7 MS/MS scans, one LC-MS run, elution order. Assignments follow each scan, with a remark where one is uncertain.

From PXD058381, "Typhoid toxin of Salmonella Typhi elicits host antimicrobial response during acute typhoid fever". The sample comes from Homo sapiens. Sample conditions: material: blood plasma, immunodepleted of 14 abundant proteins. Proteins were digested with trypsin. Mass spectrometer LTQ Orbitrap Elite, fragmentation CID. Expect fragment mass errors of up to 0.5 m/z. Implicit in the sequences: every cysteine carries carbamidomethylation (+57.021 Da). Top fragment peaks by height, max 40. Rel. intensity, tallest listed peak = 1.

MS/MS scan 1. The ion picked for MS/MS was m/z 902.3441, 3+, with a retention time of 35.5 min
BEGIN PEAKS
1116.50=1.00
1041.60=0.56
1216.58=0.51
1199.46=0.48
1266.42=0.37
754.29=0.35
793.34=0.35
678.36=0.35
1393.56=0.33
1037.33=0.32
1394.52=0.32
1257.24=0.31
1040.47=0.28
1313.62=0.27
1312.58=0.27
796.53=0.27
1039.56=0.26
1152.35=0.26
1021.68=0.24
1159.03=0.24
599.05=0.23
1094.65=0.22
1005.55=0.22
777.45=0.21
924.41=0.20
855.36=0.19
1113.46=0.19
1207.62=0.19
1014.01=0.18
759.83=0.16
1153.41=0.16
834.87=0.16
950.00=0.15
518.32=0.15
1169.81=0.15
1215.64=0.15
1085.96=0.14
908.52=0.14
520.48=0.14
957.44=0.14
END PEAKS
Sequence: HLVCNGDQDCLD[Dehydrated]GSDEDDCEDVR
P(correct): 65%
Next best: HLVCNGDQDCLDGS[Dehydrated]DEDDCEDVR (15%)
Same sequence; the site is what is uncertain.
What each peak is under the best match: {"518.32": "y4", "520.48": "b9++", "678.36": "y5", "754.29": "y13++", "777.45": "b14++", "793.34": "y6", "834.87": "b15++", "908.52": "y7", "924.41": "b8", "1005.55": "b18-H2O++", "1037.33": "y8", "1039.56": "b9", "1041.60": "y18++", "1094.65": "b19++", "1152.35": "y9", "1153.41": "y9 isotope", "1159.03": "b20++", "1199.46": "b10", "1207.62": "b21-H2O++", "1216.58": "b21++", "1266.42": "b22++", "1312.58": "b11", "1313.62": "b11 isotope", "1393.56": "y12", "1394.52": "y12 isotope"}

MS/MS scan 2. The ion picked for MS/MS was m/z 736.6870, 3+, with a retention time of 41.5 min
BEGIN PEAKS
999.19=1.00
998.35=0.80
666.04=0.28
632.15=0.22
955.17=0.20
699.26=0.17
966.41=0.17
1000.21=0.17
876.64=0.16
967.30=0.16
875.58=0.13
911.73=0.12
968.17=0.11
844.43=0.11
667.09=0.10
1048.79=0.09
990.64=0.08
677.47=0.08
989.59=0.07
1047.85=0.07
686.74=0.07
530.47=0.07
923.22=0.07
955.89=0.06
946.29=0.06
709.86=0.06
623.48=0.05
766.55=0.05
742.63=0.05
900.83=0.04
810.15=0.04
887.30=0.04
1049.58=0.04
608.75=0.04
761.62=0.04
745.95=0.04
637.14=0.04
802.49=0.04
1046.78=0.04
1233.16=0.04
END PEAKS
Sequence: IVSSAM[Oxidation]EPDREYHFGQAVR
P(correct): 55%
Next best: IVSSAMEP[Oxidation]DREYHFGQAVR (15%)
Same sequence; the site is what is uncertain.
What each peak is under the best match: {"530.47": "y5", "632.15": "y10++", "666.04": "y17+++", "677.47": "y6", "699.26": "y18+++", "766.55": "b13++", "802.49": "y13++", "911.73": "y15++", "955.17": "y16++", "998.35": "y17++"}

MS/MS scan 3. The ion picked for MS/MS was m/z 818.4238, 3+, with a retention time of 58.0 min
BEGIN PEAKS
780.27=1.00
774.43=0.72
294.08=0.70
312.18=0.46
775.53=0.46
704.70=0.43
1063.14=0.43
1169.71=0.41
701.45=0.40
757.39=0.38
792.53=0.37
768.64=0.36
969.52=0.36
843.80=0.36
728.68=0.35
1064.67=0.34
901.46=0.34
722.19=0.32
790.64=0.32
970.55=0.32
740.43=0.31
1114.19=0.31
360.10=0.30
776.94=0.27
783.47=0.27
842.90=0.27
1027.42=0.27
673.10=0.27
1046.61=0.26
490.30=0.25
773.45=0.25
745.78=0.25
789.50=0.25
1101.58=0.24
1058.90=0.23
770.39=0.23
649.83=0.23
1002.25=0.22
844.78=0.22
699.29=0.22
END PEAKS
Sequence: unassigned

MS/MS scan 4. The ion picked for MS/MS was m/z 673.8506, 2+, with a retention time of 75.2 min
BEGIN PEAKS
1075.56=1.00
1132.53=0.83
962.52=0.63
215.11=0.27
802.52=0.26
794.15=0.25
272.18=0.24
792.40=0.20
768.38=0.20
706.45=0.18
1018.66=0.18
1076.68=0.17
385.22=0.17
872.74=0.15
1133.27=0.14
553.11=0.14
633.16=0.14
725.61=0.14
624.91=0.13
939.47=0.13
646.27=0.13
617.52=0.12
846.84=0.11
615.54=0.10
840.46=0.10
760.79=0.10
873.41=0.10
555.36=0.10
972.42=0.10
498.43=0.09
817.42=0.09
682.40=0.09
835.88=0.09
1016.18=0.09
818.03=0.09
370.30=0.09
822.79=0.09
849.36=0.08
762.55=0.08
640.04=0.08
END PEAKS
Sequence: GPEEEHLGILGPV
P(correct): 99%
Next best: none in contention
Chemical formula: C60H95N15O20 | Theoretical neutral mass: 1345.6878 Da | Precursor error: -0.8 ppm | Specificity: one end was not made by the enzyme
What each peak is: {"215.11": "y2", "272.18": "y3", "385.22": "y4", "498.43": "y5", "555.36": "y6", "615.54": "b12++", "792.40": "b7", "849.36": "b8", "962.52": "b9", "1075.56": "b10", "1076.68": "b10 isotope", "1132.53": "b11"}

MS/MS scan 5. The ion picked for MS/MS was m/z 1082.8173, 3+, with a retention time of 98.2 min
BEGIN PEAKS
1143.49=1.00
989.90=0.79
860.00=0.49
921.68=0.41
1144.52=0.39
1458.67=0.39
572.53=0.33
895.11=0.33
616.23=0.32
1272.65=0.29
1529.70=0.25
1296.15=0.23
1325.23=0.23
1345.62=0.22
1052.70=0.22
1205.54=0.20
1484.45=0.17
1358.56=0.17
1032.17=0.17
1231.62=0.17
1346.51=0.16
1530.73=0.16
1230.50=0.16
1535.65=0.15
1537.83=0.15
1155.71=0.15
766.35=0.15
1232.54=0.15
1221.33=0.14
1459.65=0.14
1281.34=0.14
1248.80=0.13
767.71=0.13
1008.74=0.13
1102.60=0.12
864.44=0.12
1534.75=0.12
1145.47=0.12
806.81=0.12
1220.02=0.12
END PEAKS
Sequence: VYPGEQYTYMLLATEEQSPGEGD[Dehydrated]GNCVTR
P(correct): 25%
Next best: VYPGEQYTYMLLATEEQSPGEGDGNCVT[Dehydrated]R (10%)
Same sequence; the site is what is uncertain.
What each peak is under the best match: {"572.53": "y11++", "616.23": "y12++", "806.81": "b14-H2O++", "895.11": "y17++", "1052.70": "b18++", "1143.49": "y11", "1144.52": "y11 isotope", "1205.54": "y22++", "1230.50": "y12", "1345.62": "b11", "1346.51": "b11 isotope", "1358.56": "y13", "1458.67": "b12", "1459.65": "b12 isotope", "1529.70": "b13", "1530.73": "b13 isotope"}

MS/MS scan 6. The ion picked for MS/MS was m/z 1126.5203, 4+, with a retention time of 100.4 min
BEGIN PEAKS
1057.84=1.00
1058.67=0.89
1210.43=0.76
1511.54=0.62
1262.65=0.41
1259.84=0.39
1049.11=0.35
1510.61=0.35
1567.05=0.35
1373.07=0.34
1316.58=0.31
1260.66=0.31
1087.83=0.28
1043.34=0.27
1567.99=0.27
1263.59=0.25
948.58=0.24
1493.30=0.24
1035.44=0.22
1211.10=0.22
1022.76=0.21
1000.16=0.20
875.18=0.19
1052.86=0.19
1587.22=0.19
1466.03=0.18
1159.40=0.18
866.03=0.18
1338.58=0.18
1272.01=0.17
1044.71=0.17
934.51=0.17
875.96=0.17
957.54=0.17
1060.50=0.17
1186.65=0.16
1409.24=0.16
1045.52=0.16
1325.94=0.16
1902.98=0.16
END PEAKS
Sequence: no reliable match

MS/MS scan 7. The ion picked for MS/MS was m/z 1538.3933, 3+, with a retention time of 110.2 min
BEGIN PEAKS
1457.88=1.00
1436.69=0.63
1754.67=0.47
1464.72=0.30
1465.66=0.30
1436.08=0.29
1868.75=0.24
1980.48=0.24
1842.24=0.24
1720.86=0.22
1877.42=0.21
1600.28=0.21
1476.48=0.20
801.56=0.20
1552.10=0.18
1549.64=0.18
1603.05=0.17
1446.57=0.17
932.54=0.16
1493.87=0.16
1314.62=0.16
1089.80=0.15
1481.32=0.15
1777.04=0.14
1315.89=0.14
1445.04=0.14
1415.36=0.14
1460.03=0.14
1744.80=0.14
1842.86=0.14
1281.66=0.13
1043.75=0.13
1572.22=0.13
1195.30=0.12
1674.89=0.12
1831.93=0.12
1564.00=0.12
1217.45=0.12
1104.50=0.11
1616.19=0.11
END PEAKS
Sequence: LEPGKEYLIM[Oxidation]GLDGATYDLEGHPQYLLDSNSWIEEMPSER selected as M+1
P(correct): 40%
Next best: LEPGKEYLIM[Oxidation]GLDGATYDLEGHPQYLLDSN[Deamidated]SWIEEMPSER (10%)
Either deamidation, or the instrument picked a heavier isotope.
What each peak is under the best match: {"1043.75": "b9", "1104.50": "b20-NH3++ or b20-H2O++", "1315.89": "y22++", "1464.72": "y12", "1465.66": "y12 isotope", "1842.24": "y32++", "1868.75": "b33++"}